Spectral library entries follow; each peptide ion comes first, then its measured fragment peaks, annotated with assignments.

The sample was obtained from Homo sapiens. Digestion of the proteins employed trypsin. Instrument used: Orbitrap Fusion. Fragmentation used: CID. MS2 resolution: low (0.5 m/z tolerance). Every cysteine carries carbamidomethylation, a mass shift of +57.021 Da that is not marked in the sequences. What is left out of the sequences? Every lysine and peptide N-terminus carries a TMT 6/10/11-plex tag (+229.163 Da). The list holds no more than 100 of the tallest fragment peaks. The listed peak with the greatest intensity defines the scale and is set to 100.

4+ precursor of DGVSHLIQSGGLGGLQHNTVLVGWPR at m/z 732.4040
272.14   6% "y2"
349.16   15%
354.20   19%
363.22   80% "b5^2"
405.71   9%
419.67   74% "b6^2"
420.28   32%
458.17   9% "y3"
462.20   10%
476.31   49% "b7^2"
501.26   11% "b3"
515.27   25% "y4"
540.43   49% "b8^2"
570.31   9% "b4-H2O"
574.69   10%
575.33   7%
583.71   14%
584.46   6%
588.30   20% "b4"
589.70   14%
590.67   6%
603.33   7%
612.47   7% "b10^2"
614.25   11% "y5"
629.49   17% "b17^3"
640.89   13% "b11^2"
641.55   7%
667.65   20% "b18^3"
679.40   7%
695.26   36%
697.51   30% "b12^2 or y20^3"
701.19   25%
710.53   9% "y12^2 or y6-NH3"
716.56   8%
718.54   6%
719.44   13%
720.70   7%
723.73   22%
724.68   6%
725.39   25% "b5"
726.44   7% "b5 M+1"
727.41   17% "y6"
739.43   7%
754.22   8%
755.05   8%
758.26   6%
767.64   25% "y14^2"
771.99   27% "b21^3"
780.72   8% "y22^3"
805.11   8% "b22^3"
811.18   8% "b15^2"
820.61   6%
824.29   7%
826.54   12% "y7"
838.46   8% "b6"
839.53   8%
852.58   22% "y16^2"
861.23   7%
872.51   8%
875.18   17% "b16^2"
881.23   49% "y17^2"
881.97   14%
886.28   6%
897.36   6%
915.54   9%
916.44   11%
924.74   100% "y18^2"
925.64   9%
927.67   12% "y8"
928.53   7% "y8 M+1"
942.95   6%
951.59   7% "b7"
970.69   8%
971.56   8%
976.73   6%
979.91   61%
980.67   59%
988.71   73% "y19^2"
989.52   18%
1022.05   9%
1036.73   8%
1041.78   10% "y9"
1042.56   7%
1045.10   46% "y20^2"
1045.74   63%
1053.10   6%
1091.95   8%
1092.94   6%
1097.28   12%
1100.05   7%
1102.05   11% "y21^2"
1178.69   6% "y10"
1190.22   7%
1191.07   6%
1235.07   9% "b23^2"
1244.70   10%
1250.03   6%
1251.94   6%
1272.77   7%
1302.26   8%
Estimated confidence: 0.90

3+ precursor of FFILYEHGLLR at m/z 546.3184
219.00   4%
221.06   3%
230.13   25% "y4^2"
247.10   3%
248.98   5%
288.13   4% "y2"
293.15   3%
298.15   25% "y5^2"
345.03   3%
353.70   6%
359.25   4%
375.56   12%
376.24   100% "b4^2"
388.33   4%
389.29   12%
391.17   11%
392.30   5%
417.95   3%
430.33   4%
433.27   37%
434.44   3%
440.08   4%
443.19   3%
444.38   19% "y7^2"
458.27   37% "y4"
459.38   5% "y4 M+1"
464.50   5%
469.33   3%
473.27   3%
480.46   4%
486.19   5%
487.11   3%
494.50   4%
500.74   13% "y8^2"
501.43   4%
503.32   4%
510.13   10%
511.41   10%
519.15   4%
524.23   14% "b2"
525.18   6% "b2 M+1"
525.99   4%
528.31   58%
529.10   8%
532.90   19%
534.08   9%
535.21   4%
537.20   9%
538.05   18%
540.33   16% "precursor-H2O^3"
541.51   6%
558.18   4%
560.21   4%
570.45   8%
573.35   9%
574.45   5%
575.29   5%
588.46   6%
590.40   18% "b7^2"
595.37   31% "y5"
596.30   9% "y5 M+1"
598.41   4%
602.53   5%
604.01   5%
605.17   3%
607.42   4%
624.67   5%
631.47   6%
632.54   4%
637.23   40% "b3"
638.33   9% "b3 M+1"
644.43   5%
660.09   4%
661.19   4%
663.27   3%
675.54   7% "b9^2"
676.41   8%
677.15   4%
685.63   3%
704.59   4%
718.10   12%
724.35   19% "y6"
725.36   5% "y6 M+1"
731.97   5% "b10^2"
740.76   7%
741.74   6%
749.38   3%
750.47   28% "b4"
751.53   7% "b4 M+1"
759.43   4%
778.15   5%
779.36   4%
849.59   4%
887.47   15% "y7"
888.46   5% "y7 M+1"
913.55   13% "b5"
1042.69   19% "b6"
1043.61   6% "b6 M+1"
1050.62   5%
1468.09   5%
Estimated confidence: 0.99

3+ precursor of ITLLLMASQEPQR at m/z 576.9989
174.96   7%
230.05   5%
358.78   39%
376.19   3%
392.27   15% "b5^2"
399.09   3%
400.18   51% "y3"
401.09   7% "y3 M+1"
408.25   7% "y7^2"
416.09   4%
457.82   51% "b6^2"
464.81   6%
473.80   12% "y8^2"
490.19   5%
493.26   92% "b7^2"
493.92   10%
507.38   6%
518.70   6%
523.13   9%
527.94   13% "b8-H2O^2"
529.21   43% "y4"
530.28   11%
536.20   3%
536.82   35% "b8^2"
537.72   3%
545.28   5%
557.38   4% "b3"
559.29   6%
560.20   4%
561.52   5%
562.28   9%
563.59   4%
565.38   43%
567.99   15%
569.50   11%
571.03   82% "precursor-H2O^3"
572.03   33%
572.80   5%
583.24   6%
586.25   20%
587.24   7%
591.94   9% "b9-H2O^2"
598.73   5%
600.74   30% "b9^2"
605.12   5%
606.02   9%
612.07   7%
623.58   4%
629.36   3%
634.46   3%
639.87   3%
642.58   4%
647.71   3%
648.67   6%
649.62   4%
656.38   6% "b10-H2O^2"
657.33   29% "y5"
658.23   6% "y5 M+1"
665.44   100% "b10^2"
666.24   5%
670.43   22% "b4"
671.37   4% "b4 M+1"
677.38   3%
686.17   16%
691.50   6%
697.64   4%
727.34   9% "y6-NH3"
744.36   48% "y6"
745.25   9% "y6 M+1"
750.27   12%
768.97   3%
770.40   13%
771.51   5%
777.82   28% "b12^2"
778.79   5%
783.57   48% "b5"
784.56   9% "b5 M+1"
786.23   32%
787.22   43%
787.93   24%
797.32   5%
798.34   4%
815.37   26% "y7"
816.41   4% "y7 M+1"
828.49   3%
878.94   3%
883.65   3%
884.55   3%
914.58   21% "b6"
915.54   3% "b6 M+1"
946.47   7% "y8"
949.12   6%
985.65   17% "b7"
986.49   3% "b7 M+1"
1012.59   3%
1013.65   5%
1072.67   5% "b8"
1329.99   5%
1330.77   4%
1399.90   3%
Estimated confidence: 0.99

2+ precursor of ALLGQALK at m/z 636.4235
230.12   26%
273.13   9% "a1"
301.11   36% "b1"
329.16   7%
376.26   51% "y1"
386.27   10% "a2"
414.24   62% "b2"
468.61   22%
489.25   29% "y2"
499.54   8% "a3"
505.33   9%
525.23   13%
527.33   55% "b3"
552.87   8%
558.17   11%
558.90   7%
560.26   36% "y3"
573.53   7%
577.21   6%
582.92   6%
583.64   8%
584.46   30% "b4"
585.70   6%
589.71   16%
590.44   22%
592.04   11%
592.75   7%
593.56   9%
597.82   6%
604.62   9%
607.76   14%
608.73   14%
610.43   9%
613.34   8%
614.32   6%
618.30   8%
620.22   15%
621.60   8%
623.41   9%
624.52   25%
625.44   11%
626.34   9%
627.64   29% "precursor-H2O^2"
628.82   7%
630.02   8%
645.36   6%
649.41   8%
656.23   7%
661.16   6%
663.33   7%
665.85   11%
671.64   8%
682.60   7%
687.95   8%
688.84   24%
690.37   7%
699.87   10%
705.16   9%
712.27   31% "b5"
713.09   6% "b5 M+1"
715.35   13%
733.57   9%
735.14   19%
738.40   7%
741.45   7%
745.46   100% "y5"
746.33   12% "y5 M+1"
747.05   6%
748.29   9%
754.11   6%
757.11   6%
765.42   6% "b6-H2O"
767.72   10%
771.07   6%
783.54   36% "b6"
786.85   7%
802.10   6%
809.97   9%
816.96   7%
858.52   52% "y6"
859.46   13% "y6 M+1"
896.63   36% "b7"
898.42   8%
912.61   6%
913.67   13%
922.03   7%
940.00   9%
951.12   7%
971.68   39% "y7"
972.66   15% "y7 M+1"
1042.73   19%
1045.52   23%
1046.58   29%
1059.84   7%
1113.73   9%
1114.74   29%
1115.78   31%
1116.77   32%
1117.76   54%
1219.86   9%
Estimated confidence: 0.99

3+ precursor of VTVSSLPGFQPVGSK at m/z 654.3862
349.58   5%
358.75   45% "y5^2"
376.25   14% "y1"
399.69   6%
413.82   6%
422.67   7%
430.15   39% "b2"
431.15   6% "b2 M+1"
463.34   9% "y2"
485.91   4%
514.92   3%
520.31   27% "y3"
521.29   5% "y3 M+1"
559.32   38% "b9^2"
564.66   4%
565.34   4%
573.43   58% "y9^2"
597.95   5%
608.21   3%
609.16   4%
612.50   4%
614.26   4%
616.21   4%
619.35   6% "y4"
621.78   15%
622.42   7%
623.47   51% "b10^2"
626.28   7%
627.51   5%
630.14   3%
636.27   8%
638.63   6%
639.31   4%
640.36   5%
642.11   6%
642.81   6%
645.17   6%
646.14   3%
647.35   6%
648.49   15% "precursor-H2O^3"
649.48   3%
669.30   3%
671.85   6%
679.39   3%
685.56   5%
695.81   3%
699.52   4%
703.38   5% "b5"
706.33   6%
709.82   4%
712.66   3%
714.88   11%
715.65   4%
716.49   100% "y5"
717.45   16% "y5 M+1"
721.51   18% "b12^2"
728.02   4%
746.39   3%
749.95   16% "b13^2"
757.68   4%
773.28   5%
784.63   3%
793.21   7%
793.91   6%
798.41   9%
799.52   5%
815.64   6%
816.53   96% "b6"
817.52   27% "b6 M+1"
834.26   6%
844.41   8% "y6"
847.82   4%
876.61   7%
887.10   5%
923.61   4%
934.88   3%
937.94   3%
946.29   3%
950.54   6%
967.49   7%
970.67   6% "b8"
971.60   4% "b8 M+1"
974.72   5%
976.31   5%
989.71   5%
1004.71   4%
1017.79   4%
1025.43   11%
1081.61   4%
1117.72   8% "b9"
1118.64   7% "b9 M+1"
1123.23   7%
1145.76   5% "y9"
1149.18   8%
1198.11   5%
1239.18   5%
1245.74   43% "b10"
1246.91   11% "b10 M+1"
1366.37   6%
1501.12   3%
Estimated confidence: 0.99